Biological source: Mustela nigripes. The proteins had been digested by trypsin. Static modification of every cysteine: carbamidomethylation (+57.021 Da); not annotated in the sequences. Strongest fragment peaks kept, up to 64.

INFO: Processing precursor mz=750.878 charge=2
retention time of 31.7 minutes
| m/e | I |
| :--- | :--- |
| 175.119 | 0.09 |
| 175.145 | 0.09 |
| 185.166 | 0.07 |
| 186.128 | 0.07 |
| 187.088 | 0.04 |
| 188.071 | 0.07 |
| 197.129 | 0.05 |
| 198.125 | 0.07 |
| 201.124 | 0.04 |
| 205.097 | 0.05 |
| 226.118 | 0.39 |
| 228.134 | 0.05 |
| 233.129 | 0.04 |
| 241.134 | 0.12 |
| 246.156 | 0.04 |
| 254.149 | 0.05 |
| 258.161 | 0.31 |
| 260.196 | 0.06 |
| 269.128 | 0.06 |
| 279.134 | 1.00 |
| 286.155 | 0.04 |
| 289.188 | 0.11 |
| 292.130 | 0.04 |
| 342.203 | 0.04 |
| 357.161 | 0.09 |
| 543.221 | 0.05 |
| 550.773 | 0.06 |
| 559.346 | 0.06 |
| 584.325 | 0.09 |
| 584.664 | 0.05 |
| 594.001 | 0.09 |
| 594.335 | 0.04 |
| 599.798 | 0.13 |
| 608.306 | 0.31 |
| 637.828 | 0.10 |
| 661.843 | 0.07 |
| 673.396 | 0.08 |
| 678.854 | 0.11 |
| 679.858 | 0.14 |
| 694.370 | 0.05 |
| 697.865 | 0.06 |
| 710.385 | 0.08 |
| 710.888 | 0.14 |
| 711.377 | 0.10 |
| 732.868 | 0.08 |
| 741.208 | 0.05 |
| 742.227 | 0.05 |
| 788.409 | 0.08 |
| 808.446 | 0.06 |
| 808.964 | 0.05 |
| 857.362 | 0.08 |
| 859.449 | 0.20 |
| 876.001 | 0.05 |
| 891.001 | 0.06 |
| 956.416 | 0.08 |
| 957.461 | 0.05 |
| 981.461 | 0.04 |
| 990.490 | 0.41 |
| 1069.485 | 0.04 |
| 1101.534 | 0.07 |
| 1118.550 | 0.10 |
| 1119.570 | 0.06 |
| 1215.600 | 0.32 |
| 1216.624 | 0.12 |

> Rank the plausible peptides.
WVPQMADNAEVLK
ID confidence: 0.99
Alternatives: n/a

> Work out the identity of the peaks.
a2 (258.161) | y2 (260.196) | b2 (286.155) | internal EVL (342.203) | internal PQM (357.161) | internal PQMAD (543.221) | y10-H2O^2 (550.773) | y5 (559.346) | y11-NH3^2 (599.798) | y11^2 (608.306) | y7 (788.409) | y8 (859.449) | y9 (990.490) | y10-NH3 (1101.534) | y10 (1118.550) | y11 (1215.600)

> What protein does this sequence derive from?
Hydroxymethylglutaryl-CoA lyase, mitochondrial (HMGCL, A0A8U0MHB7, Mustela putorius), residues 81 to 93; number of other genes with the same peptide: 1.

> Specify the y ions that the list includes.
y2, y5, y7, y8, y9, y10 and y11.

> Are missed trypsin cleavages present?
No missed cleavages.